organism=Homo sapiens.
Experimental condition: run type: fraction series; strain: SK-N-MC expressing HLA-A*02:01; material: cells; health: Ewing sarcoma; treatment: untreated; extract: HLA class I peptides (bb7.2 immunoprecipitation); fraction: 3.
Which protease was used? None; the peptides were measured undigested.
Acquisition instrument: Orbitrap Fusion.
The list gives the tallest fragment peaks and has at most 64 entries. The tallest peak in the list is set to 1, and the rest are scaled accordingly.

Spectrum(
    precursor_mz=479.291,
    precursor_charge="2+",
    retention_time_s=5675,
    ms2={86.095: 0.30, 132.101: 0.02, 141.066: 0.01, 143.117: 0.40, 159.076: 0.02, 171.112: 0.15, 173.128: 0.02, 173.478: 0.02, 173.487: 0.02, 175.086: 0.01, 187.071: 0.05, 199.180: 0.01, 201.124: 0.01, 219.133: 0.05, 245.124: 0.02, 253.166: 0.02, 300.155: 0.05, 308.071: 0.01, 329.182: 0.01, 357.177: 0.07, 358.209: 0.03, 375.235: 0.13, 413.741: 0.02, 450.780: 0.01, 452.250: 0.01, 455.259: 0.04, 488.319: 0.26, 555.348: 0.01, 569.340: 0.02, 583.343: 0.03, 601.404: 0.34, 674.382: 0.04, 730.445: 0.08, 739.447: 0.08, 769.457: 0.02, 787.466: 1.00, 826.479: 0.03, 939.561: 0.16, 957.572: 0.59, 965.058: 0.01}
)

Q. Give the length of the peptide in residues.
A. Residues: 9.

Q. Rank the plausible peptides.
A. GLGELLRSL
Estimated confidence: 0.99

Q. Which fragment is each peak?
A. {"immonium L/I": 86.095, "y1+": 132.101, "a2+": 143.117, "int. GE-CO": 159.076, "b2+": 171.112, "int. GE": 187.071, "y2-H2O+": 201.124, "y2+": 219.133, "int. LGE": 300.155, "a4+": 329.182, "b4+": 357.177, "y3-NH3+": 358.209, "y3+": 375.235, "b8++": 413.741, "y8++": 450.780, "b5-H2O+": 452.250, "y4+": 488.319, "a6+": 555.348, "b6+": 583.343, "y5+": 601.404, "y6+": 730.445, "b7+": 739.447, "y7-H2O+": 769.457, "y7+": 787.466, "b8+": 826.479, "p+": 957.572}